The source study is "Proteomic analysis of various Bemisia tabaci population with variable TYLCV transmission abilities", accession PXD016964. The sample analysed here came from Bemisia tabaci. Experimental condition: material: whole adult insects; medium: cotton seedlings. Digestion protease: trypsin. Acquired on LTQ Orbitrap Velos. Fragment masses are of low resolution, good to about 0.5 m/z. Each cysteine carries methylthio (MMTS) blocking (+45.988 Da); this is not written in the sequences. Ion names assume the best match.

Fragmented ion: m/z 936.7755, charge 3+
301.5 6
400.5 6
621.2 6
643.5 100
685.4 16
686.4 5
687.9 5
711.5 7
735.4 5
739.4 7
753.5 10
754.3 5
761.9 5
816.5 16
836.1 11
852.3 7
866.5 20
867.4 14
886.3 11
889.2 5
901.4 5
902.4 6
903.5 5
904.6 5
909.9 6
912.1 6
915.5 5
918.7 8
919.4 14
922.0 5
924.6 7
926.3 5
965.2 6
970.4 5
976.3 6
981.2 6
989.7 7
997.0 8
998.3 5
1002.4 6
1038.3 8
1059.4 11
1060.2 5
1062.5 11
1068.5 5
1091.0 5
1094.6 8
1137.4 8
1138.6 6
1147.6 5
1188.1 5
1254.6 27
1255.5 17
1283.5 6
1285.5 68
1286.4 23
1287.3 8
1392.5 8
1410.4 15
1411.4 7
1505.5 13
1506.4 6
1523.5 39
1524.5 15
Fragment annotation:
685.4 → y7
816.5 → y8 +M
1002.4 → y9 +W
1059.4 → y10 +G
1285.5 → y12 +PE
643.5 → y12^2
836.1 → y16^2
886.3 → y17^2 +V
1094.6 → y22^2
621.2 → b6
1038.3 → b11
1137.4 → b12 +V
1410.4 → b15 +ESG
1523.5 → b16 +I
997.0 → b20^2
1062.5 → b21^2 +M
1091.0 → b22^2 +G
1147.6 → b23^2 +L
1254.6 → b25^2 +DV
1392.5 → b15-H2O
1505.5 → b16-H2O
753.5 → b16-H2O^2
866.5 → b18-H2O^2
686.4 → y7 isotope
1060.2 → y10 isotope
1286.4 → y12 isotope
1411.4 → b15 isotope
1506.4 → b16-H2O isotope
1524.5 → b16 isotope
Call: FSEDAATGSATVESGIPEGWMGLDVGPK, high
PTMs: none
Calculated mass: 2807.2960 Da
Error: +3.1 ppm
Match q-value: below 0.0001
Organism: Bemisia tabaci
Precursor neutral mass: 2807.305 Da
Residues whose order the peaks leave open: F1-A6, T7-T11, E13-G15, P17-E18, D24-V25, G26-K28